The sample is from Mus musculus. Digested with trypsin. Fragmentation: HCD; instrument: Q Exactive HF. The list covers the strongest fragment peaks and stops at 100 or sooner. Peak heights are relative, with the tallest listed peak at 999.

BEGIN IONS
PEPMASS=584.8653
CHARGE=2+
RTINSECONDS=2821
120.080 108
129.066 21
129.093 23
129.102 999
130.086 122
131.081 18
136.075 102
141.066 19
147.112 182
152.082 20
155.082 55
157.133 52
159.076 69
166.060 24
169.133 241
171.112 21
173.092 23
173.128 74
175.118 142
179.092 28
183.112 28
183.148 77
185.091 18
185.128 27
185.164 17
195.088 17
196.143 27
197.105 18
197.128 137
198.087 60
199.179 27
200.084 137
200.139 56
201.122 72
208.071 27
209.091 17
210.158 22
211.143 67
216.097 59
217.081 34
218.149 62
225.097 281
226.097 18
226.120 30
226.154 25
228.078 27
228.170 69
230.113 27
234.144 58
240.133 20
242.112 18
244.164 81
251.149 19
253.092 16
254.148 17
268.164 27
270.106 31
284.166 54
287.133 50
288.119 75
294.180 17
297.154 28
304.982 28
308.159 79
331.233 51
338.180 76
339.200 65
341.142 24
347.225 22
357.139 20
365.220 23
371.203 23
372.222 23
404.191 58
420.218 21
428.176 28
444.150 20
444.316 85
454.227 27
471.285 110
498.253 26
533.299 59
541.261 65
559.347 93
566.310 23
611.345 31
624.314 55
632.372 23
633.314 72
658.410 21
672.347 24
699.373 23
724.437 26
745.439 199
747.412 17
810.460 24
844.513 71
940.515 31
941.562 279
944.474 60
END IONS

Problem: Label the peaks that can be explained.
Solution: 147.112 is y1+ +K, 218.149 is y2+ +A, 331.233 is y3+ +L, 444.316 is y4+ +L, 559.347 is y5+ +N(+0.98), 658.410 is y6+ +V, 745.439 is y7+ +S, 844.513 is y8+ +V, 941.562 is y9+ +P, 471.285 is y9++, 228.170 is b2+ +KV, 129.102 is y1-H2O+, 130.086 is y1-NH3+, 200.139 is y2-H2O+, 201.122 is y2-NH3+, 210.158 is b2-H2O+, 211.143 is b2-NH3+, 498.253 is PVSVN(+0.98) internal

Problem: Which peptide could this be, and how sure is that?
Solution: KVPVSVN(+0.98)LLAK - 0.98